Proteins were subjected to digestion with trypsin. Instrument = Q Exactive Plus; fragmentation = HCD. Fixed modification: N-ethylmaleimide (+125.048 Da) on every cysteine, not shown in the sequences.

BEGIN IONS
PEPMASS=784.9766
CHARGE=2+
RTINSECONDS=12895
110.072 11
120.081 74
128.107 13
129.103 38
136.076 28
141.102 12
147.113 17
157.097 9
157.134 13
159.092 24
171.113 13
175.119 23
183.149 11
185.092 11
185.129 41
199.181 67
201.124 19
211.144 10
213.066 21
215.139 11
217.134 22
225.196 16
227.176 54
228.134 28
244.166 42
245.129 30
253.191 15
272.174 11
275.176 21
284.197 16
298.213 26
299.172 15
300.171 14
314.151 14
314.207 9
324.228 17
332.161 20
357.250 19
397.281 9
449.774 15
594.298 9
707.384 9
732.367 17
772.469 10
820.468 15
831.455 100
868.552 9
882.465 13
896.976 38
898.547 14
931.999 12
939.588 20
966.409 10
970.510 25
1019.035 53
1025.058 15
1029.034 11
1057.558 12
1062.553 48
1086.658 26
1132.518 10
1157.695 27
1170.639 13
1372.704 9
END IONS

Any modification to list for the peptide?
No reportable modification.

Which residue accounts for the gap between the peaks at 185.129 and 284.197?
They sit 99.068 apart, and that matches valine (V) (residue mass 99.068).

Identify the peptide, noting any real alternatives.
{"LAVQAFADALLVIPK": "very strong"}

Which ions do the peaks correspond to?
y1 (147.113), y2 (244.166), y3 (357.250), y8 (868.552), y9 (939.588), y10 (1086.658), y11 (1157.695), b2 (185.129), b3 (284.197), y1-H2O (129.103), a2 (157.134), int ALL (298.213), int AVQ (299.172), int ALLV (397.281), immonium F (120.081)

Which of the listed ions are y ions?
y1, y2, y3, y8, y9, y10 and y11.

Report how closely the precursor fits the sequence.
The calculated value is m/z 784.9742, and the resulting error is +3.1 ppm.

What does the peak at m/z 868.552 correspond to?
At m/z 868.552 the ion is y8, which denotes the last 8 residues (DALLVIPK), charge 1+.